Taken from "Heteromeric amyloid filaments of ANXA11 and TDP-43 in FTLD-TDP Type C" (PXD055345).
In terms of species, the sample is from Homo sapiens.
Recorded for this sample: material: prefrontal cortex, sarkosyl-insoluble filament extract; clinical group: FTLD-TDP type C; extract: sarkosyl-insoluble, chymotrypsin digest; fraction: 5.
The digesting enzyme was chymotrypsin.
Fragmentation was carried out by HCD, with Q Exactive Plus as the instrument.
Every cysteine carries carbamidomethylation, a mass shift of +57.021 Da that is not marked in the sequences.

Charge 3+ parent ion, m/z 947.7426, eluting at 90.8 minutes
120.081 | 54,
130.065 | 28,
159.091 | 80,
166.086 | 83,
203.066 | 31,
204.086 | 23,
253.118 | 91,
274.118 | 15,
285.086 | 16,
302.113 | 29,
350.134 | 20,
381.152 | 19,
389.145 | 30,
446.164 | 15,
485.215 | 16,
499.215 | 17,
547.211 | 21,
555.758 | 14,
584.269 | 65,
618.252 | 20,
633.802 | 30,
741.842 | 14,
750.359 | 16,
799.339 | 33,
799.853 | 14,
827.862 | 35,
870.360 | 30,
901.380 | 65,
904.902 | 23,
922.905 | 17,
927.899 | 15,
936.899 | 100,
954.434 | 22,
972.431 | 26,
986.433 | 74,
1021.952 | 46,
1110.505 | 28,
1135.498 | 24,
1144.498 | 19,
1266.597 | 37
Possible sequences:
- AGHDNRVSCLGVTDDGM[Oxidation]AVATGSWDSF, very high, 99%
Formula: C117H177N35O44S2; Monoisotopic mass: 2840.2130 Da; Intensity explained: 81%; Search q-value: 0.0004; Measured neutral mass: 2840.206 Da
Ions assigned:
immonium F	120.081
immonium W	159.091
y1	166.086
internal DS	203.066
y2	253.118
internal SW	274.118
internal WD	302.113
y3-H2O	350.134
b4	381.152
internal SWD	389.145
internal GSWD	446.164
b9^2	499.215
b10^2	555.758
b11^2	584.269
b12^2	633.802
b14^2	741.842
b7	750.359
b16^2	827.862
y8	870.360
b17^2	901.380
b18-H2O^2	927.899
b18^2	936.899
b19^2	986.433
b20^2	1021.952
b10	1110.505
b23-H2O^2	1135.498
b23^2	1144.498
b12	1266.597